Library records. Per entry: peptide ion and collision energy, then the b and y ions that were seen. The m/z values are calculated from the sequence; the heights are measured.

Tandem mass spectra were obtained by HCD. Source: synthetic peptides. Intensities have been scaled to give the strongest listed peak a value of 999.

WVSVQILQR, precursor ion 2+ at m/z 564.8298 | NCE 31
175.119	40	y1
286.155	110	b2
303.178	20	y2
373.187	30	b3
416.262	50	y3
529.346	60	y4
657.404	160	y5
756.473	130	y6
826.482	20	b7
843.505	999	y7
942.573	160	y8

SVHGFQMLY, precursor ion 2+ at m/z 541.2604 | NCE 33
182.081	609	y1
295.165	220	y2
324.167	110	b3
328.661	50	b6^2+
381.188	90	b4
394.181	40	b7^2+
528.257	210	b5
656.315	999	b6
787.356	859	b7
900.440	100	b8

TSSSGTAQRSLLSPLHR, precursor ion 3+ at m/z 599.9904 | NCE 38
175.119	440	y1
189.087	230	b2
261.661	70	y4^2+
305.177	20	y5^2+
312.178	80	y2
425.262	30	y3
522.315	270	y4
539.828	50	y9^2+
603.857	60	y10^2+
609.347	220	y5
639.375	130	y11^2+
689.899	160	y12^2+
718.410	529	y13^2+
722.431	170	y6
761.926	500	y14^2+
805.442	999	y15^2+
835.515	30	y7
848.958	260	y16^2+
922.547	130	y8

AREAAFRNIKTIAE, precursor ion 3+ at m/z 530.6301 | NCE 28
148.060	617	y1
219.098	999	y2
332.182	59	y3
401.720	59	b7^2+
458.741	59	b8^2+
515.283	323	b9^2+
579.331	441	b10^2+
629.854	206	b11^2+
681.872	29	y12^2+
686.396	558	b12^2+
721.915	294	b13^2+

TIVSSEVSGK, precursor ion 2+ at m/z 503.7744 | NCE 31
147.113	20	y1
204.134	40	y2
215.139	440	b2
291.166	180	y3
314.207	20	b3
390.235	90	y4
519.277	30	y5
606.309	110	y6
693.341	420	y7
792.410	999	y8

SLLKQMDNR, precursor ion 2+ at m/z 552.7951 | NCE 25
175.119	100	y1
201.123	310	b2
289.162	999	y2
314.207	130	b3
396.195	330	y6^2+
404.189	50	y3
442.302	50	b4
452.737	639	y7^2+
509.279	80	y8^2+
535.229	230	y4
570.361	100	b5
663.288	709	y5
701.401	40	b6
791.383	430	y6
816.428	699	b7
904.467	240	y7
930.471	40	b8

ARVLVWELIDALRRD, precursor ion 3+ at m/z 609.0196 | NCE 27
134.045	22	y1
228.146	77	b2
290.146	44	y2
315.688	999	y5^2+
363.227	44	b6^2+
373.201	44	y6^2+
427.748	88	b7^2+
429.743	55	y7^2+
484.290	88	b8^2+
486.285	417	y8^2+
539.366	66	b5
550.807	44	y9^2+
630.368	33	y5
643.846	132	y10^2+
693.380	77	y11^2+
725.446	88	b6
745.395	33	y6
749.922	121	y12^2+
799.457	340	y13^2+
854.488	252	b7
967.572	132	b8
1195.683	252	b10

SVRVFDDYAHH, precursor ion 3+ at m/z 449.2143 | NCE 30
156.077	999	y1
187.108	140	b2
264.122	120	y4^2+
293.136	270	y2
321.635	90	y5^2+
343.209	420	b3
352.690	90	b6^2+
364.173	649	y3
442.277	480	b4
527.236	370	y4
580.268	310	y9^2+
589.346	240	b5
642.263	270	y5
704.373	430	b6
757.290	260	y6
819.400	969	b7
1053.500	110	b9